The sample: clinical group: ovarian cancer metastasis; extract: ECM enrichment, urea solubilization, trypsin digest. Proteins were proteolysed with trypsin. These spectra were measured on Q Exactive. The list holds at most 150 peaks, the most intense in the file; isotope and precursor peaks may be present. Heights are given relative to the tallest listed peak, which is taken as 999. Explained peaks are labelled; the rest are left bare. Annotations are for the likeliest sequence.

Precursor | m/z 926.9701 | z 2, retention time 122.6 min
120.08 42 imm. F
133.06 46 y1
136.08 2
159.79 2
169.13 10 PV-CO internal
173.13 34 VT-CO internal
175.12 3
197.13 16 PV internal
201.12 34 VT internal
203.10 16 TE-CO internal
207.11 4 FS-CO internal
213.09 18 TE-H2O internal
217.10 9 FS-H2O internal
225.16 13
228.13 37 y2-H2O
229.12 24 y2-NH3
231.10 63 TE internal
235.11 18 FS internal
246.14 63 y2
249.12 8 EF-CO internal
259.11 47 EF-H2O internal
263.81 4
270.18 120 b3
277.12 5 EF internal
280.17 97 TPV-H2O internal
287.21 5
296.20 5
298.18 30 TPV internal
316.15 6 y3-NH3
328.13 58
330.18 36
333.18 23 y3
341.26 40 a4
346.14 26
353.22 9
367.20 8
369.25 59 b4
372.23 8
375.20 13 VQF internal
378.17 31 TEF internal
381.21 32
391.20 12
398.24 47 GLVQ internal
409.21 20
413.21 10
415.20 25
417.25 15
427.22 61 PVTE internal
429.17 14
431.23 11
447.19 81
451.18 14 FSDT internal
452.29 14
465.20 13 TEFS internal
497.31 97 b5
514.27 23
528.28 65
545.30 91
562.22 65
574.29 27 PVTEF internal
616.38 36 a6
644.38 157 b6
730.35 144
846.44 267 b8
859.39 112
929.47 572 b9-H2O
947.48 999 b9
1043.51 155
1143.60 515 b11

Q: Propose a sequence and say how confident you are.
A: VGLVQFSDTPVTEFSLN 0.99

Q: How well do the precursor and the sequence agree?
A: The m/z should be 926.9700 in theory, so the error is +0.1 ppm.

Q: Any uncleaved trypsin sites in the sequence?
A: No missed cleavages.